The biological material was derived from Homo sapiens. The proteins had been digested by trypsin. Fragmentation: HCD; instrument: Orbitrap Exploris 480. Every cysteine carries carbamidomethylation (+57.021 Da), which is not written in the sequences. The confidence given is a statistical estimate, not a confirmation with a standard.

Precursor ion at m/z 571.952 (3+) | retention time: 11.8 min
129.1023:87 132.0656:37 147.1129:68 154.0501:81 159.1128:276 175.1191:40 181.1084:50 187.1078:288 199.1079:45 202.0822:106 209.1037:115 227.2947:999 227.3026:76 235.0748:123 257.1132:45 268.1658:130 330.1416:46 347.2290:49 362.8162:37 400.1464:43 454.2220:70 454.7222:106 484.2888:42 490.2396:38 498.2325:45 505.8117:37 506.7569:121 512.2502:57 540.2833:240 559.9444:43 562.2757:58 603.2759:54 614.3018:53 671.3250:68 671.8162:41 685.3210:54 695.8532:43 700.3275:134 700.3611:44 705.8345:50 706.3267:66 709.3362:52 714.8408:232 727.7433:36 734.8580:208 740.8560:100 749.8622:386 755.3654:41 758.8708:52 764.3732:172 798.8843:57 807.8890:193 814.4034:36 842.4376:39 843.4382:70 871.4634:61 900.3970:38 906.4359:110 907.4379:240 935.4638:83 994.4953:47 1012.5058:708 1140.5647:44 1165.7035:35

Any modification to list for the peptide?
No, none.

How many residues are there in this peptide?
Peptide length = 16 residues.

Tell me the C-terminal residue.
Lysine (K)

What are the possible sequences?
  VSVSNSQPTNESHSIK: firm

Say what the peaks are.
mz,ion
147.1129,y1
347.2290,y3
484.2888,y4
700.3611,y6
814.4034,y7
1012.5058,y9
506.7569,y9^2+
1140.5647,y10
614.3018,y11^2+
671.3250,y12^2+
714.8408,y13^2+
764.3732,y14^2+
807.8890,y15^2+
187.1078,b2
129.1023,y1-H2O
994.4953,y9-H2O
562.2757,y10-NH3^2+
705.8345,y13-H2O^2+
706.3267,y13-NH3^2+
755.3654,y14-H2O^2+
798.8843,y15-H2O^2+
268.1658,b3-H2O
685.3210,b7-NH3
159.1128,a2
330.1416,int(NSQ)

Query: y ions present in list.
y1, y3, y4, y6, y7, y9, y10, y11, y12, y13, y14 and y15.

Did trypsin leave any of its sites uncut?
None.

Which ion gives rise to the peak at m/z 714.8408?
The peak at m/z 714.8408 is assigned to y13^2+, which represents the last 13 residues (SNSQPTNESHSIK), charge 2+.

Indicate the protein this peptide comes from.
Equilibrative nucleoside transporter 1 (SLC29A1, Q99808), residues 268 to 283.